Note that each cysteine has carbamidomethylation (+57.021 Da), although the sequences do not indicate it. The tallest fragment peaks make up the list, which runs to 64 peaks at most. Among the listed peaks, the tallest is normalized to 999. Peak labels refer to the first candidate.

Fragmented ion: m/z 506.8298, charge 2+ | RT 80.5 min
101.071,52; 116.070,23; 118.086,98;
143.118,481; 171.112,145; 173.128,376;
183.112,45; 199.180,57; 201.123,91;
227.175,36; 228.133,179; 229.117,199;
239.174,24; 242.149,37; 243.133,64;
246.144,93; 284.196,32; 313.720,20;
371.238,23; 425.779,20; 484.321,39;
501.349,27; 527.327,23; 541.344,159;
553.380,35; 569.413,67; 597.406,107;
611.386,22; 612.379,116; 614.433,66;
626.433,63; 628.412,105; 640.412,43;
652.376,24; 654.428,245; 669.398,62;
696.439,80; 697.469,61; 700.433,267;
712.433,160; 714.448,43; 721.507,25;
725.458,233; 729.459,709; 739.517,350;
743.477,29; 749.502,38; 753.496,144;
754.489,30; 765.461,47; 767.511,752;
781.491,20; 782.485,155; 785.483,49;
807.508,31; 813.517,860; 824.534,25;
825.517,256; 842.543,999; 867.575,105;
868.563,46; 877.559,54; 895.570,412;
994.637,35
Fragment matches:
mz,ion
118.086,y1 +V
246.144,y2 +Q
628.412,y5 +RLL
729.459,y6 +T
842.543,y7 +L
171.112,b2 +GL
284.196,b3 +L
541.344,b5 +TR
654.428,b6 +L
767.511,b7 +L
895.570,b8 +Q
228.133,y2-H2O
229.117,y2-NH3
611.386,y5-NH3
712.433,y6-NH3
824.534,y7-H2O
825.517,y7-NH3
749.502,b7-H2O
877.559,b8-H2O
143.118,a2
626.433,a6
739.517,a7
867.575,a8
199.180,LL-CO internal
227.175,LL internal
242.149,LQ internal
371.238,LTR internal
484.321,LLTR internal
101.071,imm(Q)
Sequence: GLLTRLLQV - 99%
Mods: none; Elemental formula: C46H85N13O12; Calculated mass: 1011.6441 Da; Explained intensity: 64%; Bond coverage: 7 of 8; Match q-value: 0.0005; Protein match: Short transient receptor potential channel 4-associated protein (TRPC4AP, Q8TEL6); Observed mass: 1011.645 Da; Order not fixed by the main ion series: G1-L2

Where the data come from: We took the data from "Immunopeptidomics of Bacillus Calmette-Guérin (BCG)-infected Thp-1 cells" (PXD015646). Sample details: organism: Homo sapiens infected with Mycobacterium bovis BCG; strain: THP-1; material: macrophage-like cells (PMA-differentiated); treatment: infection with BCG-GFP; extract: HLA class I-bound peptides (W6/32 immunoprecipitation); fraction: pooled even HPLC fractions. Data were acquired on peptides that had not been treated with a protease. The peptides were measured on Orbitrap Fusion Lumos.